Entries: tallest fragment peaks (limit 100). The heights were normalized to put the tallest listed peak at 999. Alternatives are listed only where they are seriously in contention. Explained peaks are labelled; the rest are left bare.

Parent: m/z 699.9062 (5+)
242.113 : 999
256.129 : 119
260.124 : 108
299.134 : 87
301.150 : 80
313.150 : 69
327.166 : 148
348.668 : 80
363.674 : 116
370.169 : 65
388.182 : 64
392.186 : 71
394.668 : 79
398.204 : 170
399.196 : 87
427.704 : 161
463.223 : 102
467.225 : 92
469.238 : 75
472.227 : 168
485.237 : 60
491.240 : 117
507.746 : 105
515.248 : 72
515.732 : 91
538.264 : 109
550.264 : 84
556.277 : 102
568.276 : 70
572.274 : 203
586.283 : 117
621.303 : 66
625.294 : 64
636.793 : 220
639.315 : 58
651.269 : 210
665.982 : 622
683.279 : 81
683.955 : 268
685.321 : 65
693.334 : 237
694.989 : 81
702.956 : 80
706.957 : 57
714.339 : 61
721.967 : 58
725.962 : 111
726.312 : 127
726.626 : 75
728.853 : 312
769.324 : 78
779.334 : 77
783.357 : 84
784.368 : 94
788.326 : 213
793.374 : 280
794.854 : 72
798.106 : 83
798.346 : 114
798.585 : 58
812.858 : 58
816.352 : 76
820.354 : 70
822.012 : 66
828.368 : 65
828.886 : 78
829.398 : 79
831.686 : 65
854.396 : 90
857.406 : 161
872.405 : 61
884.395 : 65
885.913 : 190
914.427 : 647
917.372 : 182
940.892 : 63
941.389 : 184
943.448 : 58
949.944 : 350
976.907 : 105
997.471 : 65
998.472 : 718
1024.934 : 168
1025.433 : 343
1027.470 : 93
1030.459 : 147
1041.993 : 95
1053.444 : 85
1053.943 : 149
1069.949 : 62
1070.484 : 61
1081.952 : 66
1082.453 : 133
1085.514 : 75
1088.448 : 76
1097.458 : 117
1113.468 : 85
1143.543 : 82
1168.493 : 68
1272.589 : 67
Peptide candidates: unidentified

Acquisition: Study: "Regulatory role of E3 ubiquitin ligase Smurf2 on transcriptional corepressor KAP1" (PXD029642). The sample is from Homo sapiens. Sample conditions: strain: HEK293T; material: cells; genotype: FLAG-KAP1 overexpression. Proteins were cut into peptides with trypsin. MS2 spectra: HCD, acquired on Q Exactive.